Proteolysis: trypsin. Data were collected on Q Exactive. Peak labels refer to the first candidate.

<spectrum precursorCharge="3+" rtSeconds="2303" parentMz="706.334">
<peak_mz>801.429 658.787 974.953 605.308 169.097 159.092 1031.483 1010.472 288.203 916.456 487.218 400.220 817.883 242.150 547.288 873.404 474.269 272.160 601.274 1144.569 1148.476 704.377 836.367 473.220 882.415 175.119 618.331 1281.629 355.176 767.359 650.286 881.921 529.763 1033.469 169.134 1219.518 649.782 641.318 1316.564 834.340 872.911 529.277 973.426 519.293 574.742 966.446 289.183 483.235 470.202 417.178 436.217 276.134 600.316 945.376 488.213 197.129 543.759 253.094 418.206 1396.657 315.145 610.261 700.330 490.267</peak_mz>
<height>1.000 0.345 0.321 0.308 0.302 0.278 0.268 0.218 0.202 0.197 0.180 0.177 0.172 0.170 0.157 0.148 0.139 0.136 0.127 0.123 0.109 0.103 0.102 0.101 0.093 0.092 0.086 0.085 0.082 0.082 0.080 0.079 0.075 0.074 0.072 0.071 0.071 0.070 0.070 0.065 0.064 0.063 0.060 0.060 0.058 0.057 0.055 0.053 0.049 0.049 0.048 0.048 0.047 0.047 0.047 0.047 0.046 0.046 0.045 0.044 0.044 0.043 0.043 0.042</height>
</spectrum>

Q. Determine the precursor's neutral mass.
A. Take the m/z, subtract 1.00728, multiply what remains by 3, and you get 2115.980 Da.

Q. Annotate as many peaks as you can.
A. 159.092 immonium W | 169.097 b2 | 169.134 internal PV-CO | 175.119 y1 | 197.129 internal PV | 253.094 internal HD | 288.203 y2 | 315.145 internal WQ | 355.176 b3 | 400.220 y3-NH3 | 417.178 internal VMGE | 474.269 y4 | 483.235 b4 | 487.218 b8++ | 543.759 b9++ | 601.274 b10++ | 605.308 y5 | 641.318 y11++ | 649.782 b11-H2O++ | 650.286 b11-H2O++ isotope | 658.787 b11++ | 700.330 p-H2O+++ | 704.377 y6 | 767.359 y13++ | 801.429 y7 | 817.883 y14++ | 836.367 b7 | 872.911 y15-H2O++ | 873.404 y15-NH3++ | 881.921 y15++ | 882.415 y15++ isotope | 916.456 y8 | 966.446 y16-NH3++ | 973.426 b8 | 974.953 y16++ | 1010.472 y17++ | 1031.483 y9 | 1144.569 y10 | 1281.629 y11 | 1316.564 b11 | 1396.657 y12

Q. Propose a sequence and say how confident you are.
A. PAWQTHDHLDDPVMGELR
Match confidence: confident
Also possible: none

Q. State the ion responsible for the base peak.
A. That's y7 at m/z 801.429, in other words the last 7 residues (PVMGELR), charge 1+.

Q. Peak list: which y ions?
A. y1, y2, y4, y5, y6, y7, y8, y9, y10, y11, y12, y13, y14, y15, y16 and y17.

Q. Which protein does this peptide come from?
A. NADH-quinone oxidoreductase subunit C/D (nuoC, Q7N2I9), residues 13 to 30.

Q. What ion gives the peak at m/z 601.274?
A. You are looking at b10++ at m/z 601.274, which corresponds to the first 10 residues (PAWQTHDHLD), charge 2+.